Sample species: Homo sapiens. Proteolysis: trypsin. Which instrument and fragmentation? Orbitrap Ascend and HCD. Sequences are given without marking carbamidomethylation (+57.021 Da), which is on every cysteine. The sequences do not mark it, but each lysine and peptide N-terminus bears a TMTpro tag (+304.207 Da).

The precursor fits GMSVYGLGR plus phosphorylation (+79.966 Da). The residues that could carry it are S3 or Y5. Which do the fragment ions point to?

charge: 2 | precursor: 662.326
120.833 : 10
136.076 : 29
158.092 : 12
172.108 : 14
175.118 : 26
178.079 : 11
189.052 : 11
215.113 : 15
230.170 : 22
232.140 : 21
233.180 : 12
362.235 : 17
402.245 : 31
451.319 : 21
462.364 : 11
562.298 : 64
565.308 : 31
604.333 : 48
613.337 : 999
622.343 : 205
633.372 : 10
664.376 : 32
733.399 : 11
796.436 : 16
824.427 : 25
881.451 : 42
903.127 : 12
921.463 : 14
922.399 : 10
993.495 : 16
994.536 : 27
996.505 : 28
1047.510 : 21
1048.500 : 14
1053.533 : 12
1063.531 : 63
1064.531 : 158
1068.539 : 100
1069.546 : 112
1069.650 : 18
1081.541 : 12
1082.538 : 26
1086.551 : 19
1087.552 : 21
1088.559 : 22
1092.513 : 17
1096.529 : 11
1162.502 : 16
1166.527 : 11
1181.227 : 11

Putting the modification on S3 matches y5 at 565.308 and y6 at 664.376; putting it on Y5 does not. Site = S3; peptide = GMS[Phospho]VYGLGR.

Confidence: 99%
Labelled peaks: 613.337 parent-H3PO4++, 562.298 b3-H3PO4, 881.451 b6-H3PO4, 664.376 y6, 565.308 y5, 402.245 y4, 136.076 immonium Y, 994.536 b7-H3PO4, 175.118 y1, 824.427 b5-H3PO4, 232.140 y2, 1092.513 b7, 362.235 b1, 215.113 y2-NH3, 158.092 y1-NH3, 733.399 y7-H3PO4, 922.399 b5